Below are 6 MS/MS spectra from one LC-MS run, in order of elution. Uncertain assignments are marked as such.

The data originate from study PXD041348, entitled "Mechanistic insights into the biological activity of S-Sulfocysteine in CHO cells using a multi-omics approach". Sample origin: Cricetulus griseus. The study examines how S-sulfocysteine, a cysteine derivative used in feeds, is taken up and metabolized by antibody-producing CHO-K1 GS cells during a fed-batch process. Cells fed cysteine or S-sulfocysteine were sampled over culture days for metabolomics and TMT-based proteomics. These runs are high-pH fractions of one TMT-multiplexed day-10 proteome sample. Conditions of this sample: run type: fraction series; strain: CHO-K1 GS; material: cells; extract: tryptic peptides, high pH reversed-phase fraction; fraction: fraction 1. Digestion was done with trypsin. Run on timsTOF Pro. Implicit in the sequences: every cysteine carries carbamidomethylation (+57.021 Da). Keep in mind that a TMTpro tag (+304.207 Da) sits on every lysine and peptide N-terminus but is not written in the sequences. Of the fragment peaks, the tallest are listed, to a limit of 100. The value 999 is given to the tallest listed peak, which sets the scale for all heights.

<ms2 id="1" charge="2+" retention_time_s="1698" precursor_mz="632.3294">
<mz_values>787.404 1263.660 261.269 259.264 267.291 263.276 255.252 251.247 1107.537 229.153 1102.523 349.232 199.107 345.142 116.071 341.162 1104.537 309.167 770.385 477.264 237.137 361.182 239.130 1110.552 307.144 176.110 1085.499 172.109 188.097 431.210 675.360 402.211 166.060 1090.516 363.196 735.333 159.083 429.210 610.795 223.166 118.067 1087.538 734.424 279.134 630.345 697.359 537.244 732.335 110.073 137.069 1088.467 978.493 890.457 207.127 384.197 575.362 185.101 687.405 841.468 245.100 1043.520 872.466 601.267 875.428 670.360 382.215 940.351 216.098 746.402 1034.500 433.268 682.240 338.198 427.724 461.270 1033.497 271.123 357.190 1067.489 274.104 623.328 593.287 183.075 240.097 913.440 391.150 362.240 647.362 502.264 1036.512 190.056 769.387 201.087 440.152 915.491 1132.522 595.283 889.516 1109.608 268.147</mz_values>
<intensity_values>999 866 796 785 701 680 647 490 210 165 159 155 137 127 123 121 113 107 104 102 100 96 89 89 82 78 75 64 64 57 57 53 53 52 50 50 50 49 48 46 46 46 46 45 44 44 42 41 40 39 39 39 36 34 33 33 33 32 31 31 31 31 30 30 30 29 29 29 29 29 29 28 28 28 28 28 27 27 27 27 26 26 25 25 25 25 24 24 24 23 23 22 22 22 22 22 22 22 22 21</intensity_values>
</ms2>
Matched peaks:
y8 787.404
b1 362.240
b2 477.264
b4 675.360
b5 746.402
b7 890.457
y3-NH3 357.190
y8-H2O 769.387
y8-NH3 770.385
precursor-H2O++ 623.328
precursor 1263.660
Rank 1: GDPTAGSAQR
P(correct): 90%

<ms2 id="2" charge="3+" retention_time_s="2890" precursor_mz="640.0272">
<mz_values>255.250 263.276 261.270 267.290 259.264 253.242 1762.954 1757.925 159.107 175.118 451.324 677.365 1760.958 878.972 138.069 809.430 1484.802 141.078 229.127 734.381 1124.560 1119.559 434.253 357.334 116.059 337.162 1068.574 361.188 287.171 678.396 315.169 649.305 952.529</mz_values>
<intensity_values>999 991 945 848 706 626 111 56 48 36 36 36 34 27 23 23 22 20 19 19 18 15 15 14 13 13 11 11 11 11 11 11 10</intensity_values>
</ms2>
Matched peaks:
y1 451.324
y5 809.430
y7++ 678.396
y8 1484.802
b1 434.253
b8++ 734.381
Rank 1: EENKGGEDK
P(correct): 90%

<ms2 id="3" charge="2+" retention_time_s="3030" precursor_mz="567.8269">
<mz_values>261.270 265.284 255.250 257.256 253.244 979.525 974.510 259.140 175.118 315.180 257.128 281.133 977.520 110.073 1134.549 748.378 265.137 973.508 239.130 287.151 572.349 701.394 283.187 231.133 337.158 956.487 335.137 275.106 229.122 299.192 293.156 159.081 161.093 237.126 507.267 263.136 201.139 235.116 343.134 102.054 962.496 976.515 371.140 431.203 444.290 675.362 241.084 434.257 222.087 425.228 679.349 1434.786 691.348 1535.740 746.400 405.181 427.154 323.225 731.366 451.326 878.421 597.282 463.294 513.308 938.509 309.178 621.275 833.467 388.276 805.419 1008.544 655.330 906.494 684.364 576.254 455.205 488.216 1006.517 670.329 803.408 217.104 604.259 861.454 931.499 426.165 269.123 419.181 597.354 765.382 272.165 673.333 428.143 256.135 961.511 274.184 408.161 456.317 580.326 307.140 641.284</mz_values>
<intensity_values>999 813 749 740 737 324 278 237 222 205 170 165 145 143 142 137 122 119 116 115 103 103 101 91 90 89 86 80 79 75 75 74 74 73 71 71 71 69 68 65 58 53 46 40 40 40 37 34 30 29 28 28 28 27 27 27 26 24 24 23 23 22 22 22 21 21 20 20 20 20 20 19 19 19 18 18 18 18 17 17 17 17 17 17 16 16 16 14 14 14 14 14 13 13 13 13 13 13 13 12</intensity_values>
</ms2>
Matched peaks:
y1 175.118
y2 274.184
y4 444.290
y5 572.349
y6 701.394
b1 434.257
b3 691.348
b4 748.378
b5 861.454
y6-NH3 684.364
b3-H2O 673.333
b4-NH3 731.366
a5 833.467
imm E 102.054
Rank 1: EEQGLVR
P(correct): 90%
From protein: rRNA-processing protein UTP23 homolog (Utp23, A0A9J7GKY6)

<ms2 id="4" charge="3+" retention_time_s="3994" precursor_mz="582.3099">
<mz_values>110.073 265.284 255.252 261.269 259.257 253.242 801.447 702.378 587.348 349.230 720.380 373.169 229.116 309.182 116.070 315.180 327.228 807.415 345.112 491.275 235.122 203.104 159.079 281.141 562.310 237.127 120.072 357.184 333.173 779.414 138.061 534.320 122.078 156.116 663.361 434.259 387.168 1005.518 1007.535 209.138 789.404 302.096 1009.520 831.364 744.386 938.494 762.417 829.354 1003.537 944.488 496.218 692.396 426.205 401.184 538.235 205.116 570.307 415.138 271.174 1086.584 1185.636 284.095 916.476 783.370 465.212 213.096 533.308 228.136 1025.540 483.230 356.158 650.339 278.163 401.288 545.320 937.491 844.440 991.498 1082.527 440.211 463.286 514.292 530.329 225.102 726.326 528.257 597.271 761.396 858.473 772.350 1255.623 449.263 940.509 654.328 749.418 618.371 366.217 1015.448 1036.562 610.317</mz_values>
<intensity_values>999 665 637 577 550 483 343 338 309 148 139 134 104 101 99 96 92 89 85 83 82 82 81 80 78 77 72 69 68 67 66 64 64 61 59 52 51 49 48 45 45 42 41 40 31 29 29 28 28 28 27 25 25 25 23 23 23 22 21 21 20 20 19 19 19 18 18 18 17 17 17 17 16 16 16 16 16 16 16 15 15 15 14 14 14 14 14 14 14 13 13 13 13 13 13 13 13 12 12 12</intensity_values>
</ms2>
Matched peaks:
y3 401.288
y4 530.329
y5 587.348
y6 702.378
y7 801.447
y8 938.494
y9 1025.540
b1 434.259
b2 491.275
b3 562.310
b4 663.361
b5 720.380
b6 807.415
b7 944.488
y2-NH3 271.174
y9-H2O 1007.535
b6-H2O 789.404
a2 463.286
a3 534.320
a7 916.476
int DGE 302.096
imm H 110.073
Rank 1: EGATGSHVDGELLR
P(correct): 99%

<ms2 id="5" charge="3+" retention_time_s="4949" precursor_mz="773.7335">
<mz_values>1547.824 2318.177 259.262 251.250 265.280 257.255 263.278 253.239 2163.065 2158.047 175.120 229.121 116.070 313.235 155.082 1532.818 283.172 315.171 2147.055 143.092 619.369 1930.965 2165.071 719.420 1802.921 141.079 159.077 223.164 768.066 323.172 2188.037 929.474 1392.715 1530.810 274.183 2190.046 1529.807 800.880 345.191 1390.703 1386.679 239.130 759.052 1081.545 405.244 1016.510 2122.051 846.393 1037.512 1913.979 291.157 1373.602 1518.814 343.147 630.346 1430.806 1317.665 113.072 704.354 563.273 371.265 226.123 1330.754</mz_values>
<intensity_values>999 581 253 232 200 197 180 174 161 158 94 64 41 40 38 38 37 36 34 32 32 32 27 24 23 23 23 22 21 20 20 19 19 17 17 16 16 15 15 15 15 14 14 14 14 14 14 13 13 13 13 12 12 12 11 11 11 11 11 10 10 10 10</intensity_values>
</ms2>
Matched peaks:
y1 175.120
y8 846.393
y15++ 800.880
b4 719.420
b14 1802.921
b17++ 1037.512
b15-H2O 1913.979
precursor-NH3+++ 768.066
Rank 1: TLAEINANRADAEEEAAAR
P(correct): 90%

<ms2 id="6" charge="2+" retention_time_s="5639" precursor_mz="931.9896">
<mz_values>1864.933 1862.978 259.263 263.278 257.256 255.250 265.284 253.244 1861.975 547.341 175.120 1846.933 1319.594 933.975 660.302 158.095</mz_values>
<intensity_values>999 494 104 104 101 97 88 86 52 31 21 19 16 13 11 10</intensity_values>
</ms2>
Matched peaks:
y1 175.120
y1-NH3 158.095
precursor 1862.978
Rank 1: EGLQLTDEQLQER
P(correct): 60%